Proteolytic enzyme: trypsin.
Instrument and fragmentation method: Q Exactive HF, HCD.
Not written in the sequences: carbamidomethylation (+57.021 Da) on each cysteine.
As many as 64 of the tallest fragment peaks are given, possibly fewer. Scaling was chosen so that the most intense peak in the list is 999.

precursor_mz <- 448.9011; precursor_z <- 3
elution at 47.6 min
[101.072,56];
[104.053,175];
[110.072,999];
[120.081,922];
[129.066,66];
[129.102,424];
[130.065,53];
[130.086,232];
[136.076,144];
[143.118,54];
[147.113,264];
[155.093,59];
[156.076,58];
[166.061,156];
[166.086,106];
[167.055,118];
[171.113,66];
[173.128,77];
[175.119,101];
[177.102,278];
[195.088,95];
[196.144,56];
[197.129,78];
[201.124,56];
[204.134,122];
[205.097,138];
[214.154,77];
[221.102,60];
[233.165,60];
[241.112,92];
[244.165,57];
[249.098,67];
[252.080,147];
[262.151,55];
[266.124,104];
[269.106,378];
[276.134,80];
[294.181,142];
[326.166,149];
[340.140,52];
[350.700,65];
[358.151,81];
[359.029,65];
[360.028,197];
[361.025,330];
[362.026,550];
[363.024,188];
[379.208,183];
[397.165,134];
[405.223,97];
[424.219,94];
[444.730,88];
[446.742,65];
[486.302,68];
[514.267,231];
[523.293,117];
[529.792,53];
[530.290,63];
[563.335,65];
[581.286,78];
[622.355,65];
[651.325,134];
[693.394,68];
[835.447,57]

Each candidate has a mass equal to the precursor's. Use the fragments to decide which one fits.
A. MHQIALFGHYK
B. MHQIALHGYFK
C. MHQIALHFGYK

B, which is MHQIALHGYFK. Count the b and y ions that match: 7 for A, 10 for B and 8 for C.

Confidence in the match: 99%
Labelled peaks: y1+ at 147.113, y2+ at 294.181, y4+ at 514.267, y5+ at 651.325, y5++ at 326.166, y7+ at 835.447, y10+++ at 405.223, b2+ at 269.106, b3+ at 397.165, b5+ at 581.286, b8++ at 444.730, y1-H2O+ at 129.102, y1-NH3+ at 130.086, y9-NH3++ at 530.290, a2+ at 241.112, HG internal at 195.088, HQ internal at 266.124, HGY internal at 358.151, HQI internal at 379.208, imm Q at 101.072, imm M at 104.053, imm H at 110.072, imm F at 120.081, imm Y at 136.076